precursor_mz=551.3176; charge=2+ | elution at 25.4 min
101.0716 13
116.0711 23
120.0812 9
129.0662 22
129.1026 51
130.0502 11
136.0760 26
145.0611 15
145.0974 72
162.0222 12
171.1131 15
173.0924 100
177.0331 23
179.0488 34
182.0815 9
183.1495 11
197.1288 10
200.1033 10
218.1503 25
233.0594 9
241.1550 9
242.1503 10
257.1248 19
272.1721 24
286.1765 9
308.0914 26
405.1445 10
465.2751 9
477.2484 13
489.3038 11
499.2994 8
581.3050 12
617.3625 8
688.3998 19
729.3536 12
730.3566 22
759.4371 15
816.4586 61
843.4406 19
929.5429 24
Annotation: y2 = 218.1503; y5 = 489.3038; y6 = 617.3625; y7 = 688.3998; y8 = 759.4371; y9 = 816.4586; y10 = 929.5429; y10^2 = 465.2751; b2 = 173.0924; b3 = 286.1765; a2 = 145.0974; int. GA = 129.0662; int. LG = 171.1131; int. AQ = 200.1033; int. ALG = 242.1503; imm. Q = 101.0716
Ranking:
1. TALGAAQATVKA | 0.99
Modified residues: none
Molecular formula: C47H84N14O16
Calculated monoisotopic mass: 1100.6190 Da
Mass error: +1.5 ppm
Cleavages seen: 7 of 11
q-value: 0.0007
Protein: Prefoldin subunit 5 (Pfdn5, Q9WU28)

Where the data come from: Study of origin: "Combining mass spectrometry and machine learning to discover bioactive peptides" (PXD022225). The sample comes from Mus musculus. Peptidome map of seven metabolically active mouse tissues (liver, muscle, ileum, brain, pancreas, epididymal and subcutaneous fat) from four diabetes-research mouse groups: leptin receptor-deficient db/db versus db/+ on C57BL/KS, and C57BL/6J on low-fat versus high-fat diet, with 12 animals per group. The data were used to train a machine learning model that ranks candidate bioactive peptides, some of which were then tested for function. No protease was used to prepare these peptides. Fragmentation was done with HCD.